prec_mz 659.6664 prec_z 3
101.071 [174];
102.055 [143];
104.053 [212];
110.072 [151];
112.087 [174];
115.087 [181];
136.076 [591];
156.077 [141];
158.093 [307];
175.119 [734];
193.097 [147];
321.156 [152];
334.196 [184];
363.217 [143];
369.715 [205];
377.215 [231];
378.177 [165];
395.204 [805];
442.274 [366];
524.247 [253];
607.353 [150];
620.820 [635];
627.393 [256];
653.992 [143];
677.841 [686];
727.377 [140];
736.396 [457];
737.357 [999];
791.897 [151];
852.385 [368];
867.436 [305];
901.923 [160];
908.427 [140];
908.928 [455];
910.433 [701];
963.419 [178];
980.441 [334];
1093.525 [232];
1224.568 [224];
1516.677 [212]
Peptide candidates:
1. [TMTpro]-RYEMLQDNVEGYR, very strong, 99%
Modifications: a TMTpro tag on the N-terminus | Precursor error: +1.4 ppm | Intensity explained: 74% | Bond coverage: 10 of 12 | Order taken from the database: Y2-E3, G11-Y12
Annotation: 175.119 is y1, 395.204 is y3, 524.247 is y4, 737.357 is y6, 852.385 is y7, 980.441 is y8, 1093.525 is y9, 1224.568 is y10, 1516.677 is y12, 377.215 is b3(2+), 620.820 is b7(2+), 677.841 is b8(2+), 727.377 is b9(2+), 791.897 is b10(2+), 158.093 is y1-NH3, 321.156 is y2-NH3, 378.177 is y3-NH3, 963.419 is y8-NH3, 607.353 is b2-NH3, 736.396 is b3-NH3, 867.436 is b4-NH3, 653.992 is precursor-NH3(3+), 101.071 is imm(Q), 102.055 is imm(E), 104.053 is imm(M), 112.087 is imm(R-NH3), 136.076 is imm(Y)

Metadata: Cells lysed in strong lysis buffer, trypsin digestion, TMT labelling, glycopeptide enrichment with phenylboronic acid beads (glyco proteome), off-line pre-fractionation, nano-LC-MS/MS on Orbitrap (Q Exactive Plus / Exploris 480). Experimental condition: organism: Homo sapiens; influenza A virus; strain: A549; material: cells; fraction: F13. Peptides were generated by digestion with trypsin. For these spectra the fragmentation method was HCD.